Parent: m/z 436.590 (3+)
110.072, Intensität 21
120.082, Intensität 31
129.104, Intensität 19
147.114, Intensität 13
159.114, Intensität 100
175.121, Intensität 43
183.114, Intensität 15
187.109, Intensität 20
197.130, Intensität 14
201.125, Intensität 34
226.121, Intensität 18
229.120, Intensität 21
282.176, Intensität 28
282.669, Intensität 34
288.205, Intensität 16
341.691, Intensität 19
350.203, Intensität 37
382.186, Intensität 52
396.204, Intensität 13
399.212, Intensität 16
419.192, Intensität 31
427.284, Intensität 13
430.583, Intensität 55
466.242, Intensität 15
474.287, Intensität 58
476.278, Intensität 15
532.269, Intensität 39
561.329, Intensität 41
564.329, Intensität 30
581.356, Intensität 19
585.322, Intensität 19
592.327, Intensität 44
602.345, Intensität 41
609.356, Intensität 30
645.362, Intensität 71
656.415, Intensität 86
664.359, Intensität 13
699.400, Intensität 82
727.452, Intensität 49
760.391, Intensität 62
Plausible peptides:
1. SVGLSHAPTLLGR [90%]
Mods: none | Share of listed intensity explained: 35%
What each peak is:
| m/z | ion |
|---|---|
| 159.114 | a2 |
| 656.415 | y6 |
| 430.583 | parent-H2O+++ |
| 727.452 | y7 |
| 175.121 | y1 |
| 561.329 | y11++ |
| 602.345 | y12-NH3++ |
| 110.072 | imm. H |
| 187.109 | b2 |
| 226.121 | b3-H2O |
| 476.278 | y9++ |

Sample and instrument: The origin of the sample is Homo sapiens. Digestion protease: trypsin. Precursor fragmentation: HCD.